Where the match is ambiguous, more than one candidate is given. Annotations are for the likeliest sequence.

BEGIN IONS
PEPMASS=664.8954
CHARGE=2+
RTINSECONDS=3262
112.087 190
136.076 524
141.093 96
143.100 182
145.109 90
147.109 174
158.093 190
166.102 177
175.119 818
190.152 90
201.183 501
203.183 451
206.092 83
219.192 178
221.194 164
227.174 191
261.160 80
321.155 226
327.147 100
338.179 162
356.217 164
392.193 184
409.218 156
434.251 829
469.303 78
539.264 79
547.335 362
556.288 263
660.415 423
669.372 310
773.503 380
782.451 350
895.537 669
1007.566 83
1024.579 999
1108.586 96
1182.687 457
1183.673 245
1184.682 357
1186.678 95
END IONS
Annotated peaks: 112.087 imm(R-NH3), 136.076 imm(Y), 158.093 y1-NH3+, 175.119 y1+, 227.174 int. II, 261.160 int. LF, 321.155 y2-NH3+, 338.179 y2+, 392.193 y3-NH3+, 409.218 y3+, 434.251 b1+, 539.264 y4-NH3+, 547.335 b2+, 556.288 y4+, 660.415 b3+, 669.372 y5+, 773.503 b4+, 782.451 y6+, 895.537 y7+
Best match: (itraq8)-EIILFAYR
ID confidence: firm
Precursor error: -3.3 ppm; Matched intensity: 57%; Cleavages seen: 7 of 7; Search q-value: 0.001; Protein match: Pentraxin family member (CRP, A0A3T0QHM2); Protein positions: 67-74; Protein's organism: Ctenopharyngodon idella; Neutral mass: 1327.776 Da; Residues the ladder does not order: none

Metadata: Peptides were produced with trypsin as the protease. Which instrument? Q Exactive.